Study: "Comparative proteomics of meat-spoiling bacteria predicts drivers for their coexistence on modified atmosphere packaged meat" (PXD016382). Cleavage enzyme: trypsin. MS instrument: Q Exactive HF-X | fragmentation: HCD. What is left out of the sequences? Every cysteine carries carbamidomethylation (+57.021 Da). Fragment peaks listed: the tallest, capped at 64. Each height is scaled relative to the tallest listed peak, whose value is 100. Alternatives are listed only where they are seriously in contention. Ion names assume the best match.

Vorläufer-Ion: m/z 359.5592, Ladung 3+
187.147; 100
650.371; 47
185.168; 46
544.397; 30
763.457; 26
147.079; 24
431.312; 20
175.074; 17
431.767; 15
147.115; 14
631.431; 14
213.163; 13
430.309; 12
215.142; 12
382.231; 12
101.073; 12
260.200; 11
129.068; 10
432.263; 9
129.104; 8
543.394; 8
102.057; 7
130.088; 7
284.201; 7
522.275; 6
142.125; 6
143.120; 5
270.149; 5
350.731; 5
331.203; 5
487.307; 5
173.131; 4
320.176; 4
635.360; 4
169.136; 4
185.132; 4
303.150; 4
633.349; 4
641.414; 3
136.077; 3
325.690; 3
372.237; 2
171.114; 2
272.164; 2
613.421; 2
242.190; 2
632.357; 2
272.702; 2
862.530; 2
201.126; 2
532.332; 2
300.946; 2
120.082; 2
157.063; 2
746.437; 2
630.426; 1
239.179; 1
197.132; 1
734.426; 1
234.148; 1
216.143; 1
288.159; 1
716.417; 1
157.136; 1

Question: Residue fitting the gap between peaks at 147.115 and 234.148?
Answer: Measured gap 87.033 versus residue mass 87.032: a match to serine (S).

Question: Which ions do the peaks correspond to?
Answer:
y1-H2O: 129.104
y1-NH3: 130.088
immonium Y: 136.077
y1: 147.115
IV-CO internal: 185.168
a2: 187.147
b2-H2O: 197.132
IV internal: 213.163
b2: 215.142
b2 isotope: 216.143
y2: 234.148
YR internal: 320.176
y5^2+: 325.690
y3: 331.203
y6^2+: 382.231
y7^2+: 431.767
y4: 487.307
VLYR internal: 532.332
y5-H2O: 632.357
y5-NH3: 633.349
y5: 650.371
y6-NH3: 746.437
y6: 763.457
y7: 862.530

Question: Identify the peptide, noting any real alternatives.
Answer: TIVLYRPSK (confident, 99%)

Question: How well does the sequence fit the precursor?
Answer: We calculate m/z 359.5536, so the error is +15.6 ppm.